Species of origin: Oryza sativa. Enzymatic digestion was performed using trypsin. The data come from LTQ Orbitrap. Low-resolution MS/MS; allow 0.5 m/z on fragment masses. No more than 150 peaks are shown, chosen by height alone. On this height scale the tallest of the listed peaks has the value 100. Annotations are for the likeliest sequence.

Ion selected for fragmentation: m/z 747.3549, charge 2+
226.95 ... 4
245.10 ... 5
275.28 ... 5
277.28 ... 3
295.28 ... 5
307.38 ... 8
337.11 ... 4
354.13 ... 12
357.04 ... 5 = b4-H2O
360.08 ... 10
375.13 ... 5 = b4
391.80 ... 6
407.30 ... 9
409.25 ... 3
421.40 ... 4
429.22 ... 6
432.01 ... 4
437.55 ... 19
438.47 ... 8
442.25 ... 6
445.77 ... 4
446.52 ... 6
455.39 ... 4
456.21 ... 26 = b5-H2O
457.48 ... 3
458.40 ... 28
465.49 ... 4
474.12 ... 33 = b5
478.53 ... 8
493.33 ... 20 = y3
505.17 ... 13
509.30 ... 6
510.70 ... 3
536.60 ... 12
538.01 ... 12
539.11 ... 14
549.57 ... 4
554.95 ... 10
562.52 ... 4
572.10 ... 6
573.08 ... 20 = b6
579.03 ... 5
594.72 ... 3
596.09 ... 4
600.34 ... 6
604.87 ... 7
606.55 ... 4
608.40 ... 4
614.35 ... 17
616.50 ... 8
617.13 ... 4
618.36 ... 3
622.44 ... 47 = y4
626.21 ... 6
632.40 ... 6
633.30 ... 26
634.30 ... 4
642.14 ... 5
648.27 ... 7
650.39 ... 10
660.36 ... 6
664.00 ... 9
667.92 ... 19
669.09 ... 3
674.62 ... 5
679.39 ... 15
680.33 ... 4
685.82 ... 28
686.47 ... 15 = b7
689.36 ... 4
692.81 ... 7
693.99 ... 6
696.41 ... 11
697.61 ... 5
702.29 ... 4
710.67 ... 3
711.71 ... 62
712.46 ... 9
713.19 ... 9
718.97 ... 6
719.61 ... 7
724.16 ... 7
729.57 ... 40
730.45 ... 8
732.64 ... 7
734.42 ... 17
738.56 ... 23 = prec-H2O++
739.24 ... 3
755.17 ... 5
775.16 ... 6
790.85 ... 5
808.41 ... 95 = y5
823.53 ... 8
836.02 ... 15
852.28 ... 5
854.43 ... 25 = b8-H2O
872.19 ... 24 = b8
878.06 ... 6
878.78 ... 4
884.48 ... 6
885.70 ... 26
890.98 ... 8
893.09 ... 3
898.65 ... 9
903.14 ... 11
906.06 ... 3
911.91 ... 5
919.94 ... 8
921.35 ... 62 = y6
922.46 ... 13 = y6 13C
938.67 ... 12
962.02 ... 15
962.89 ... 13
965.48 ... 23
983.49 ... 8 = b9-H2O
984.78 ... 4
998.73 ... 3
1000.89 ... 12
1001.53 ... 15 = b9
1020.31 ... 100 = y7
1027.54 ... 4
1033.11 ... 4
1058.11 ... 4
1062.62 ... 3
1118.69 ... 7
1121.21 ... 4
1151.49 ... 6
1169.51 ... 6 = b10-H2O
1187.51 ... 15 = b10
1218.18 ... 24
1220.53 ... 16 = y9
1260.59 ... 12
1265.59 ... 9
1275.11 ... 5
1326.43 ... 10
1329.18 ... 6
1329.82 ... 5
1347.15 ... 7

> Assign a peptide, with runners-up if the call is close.
DGTTVVLWEWC[Carbamidomethyl]K (almost certain, 99%)

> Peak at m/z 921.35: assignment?
m/z: 921.35 | Ion: y6 | Description: the last 6 residues (LWEWCK), charge 1+

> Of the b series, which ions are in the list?
b4, b5, b6, b7, b8, b9 and b10.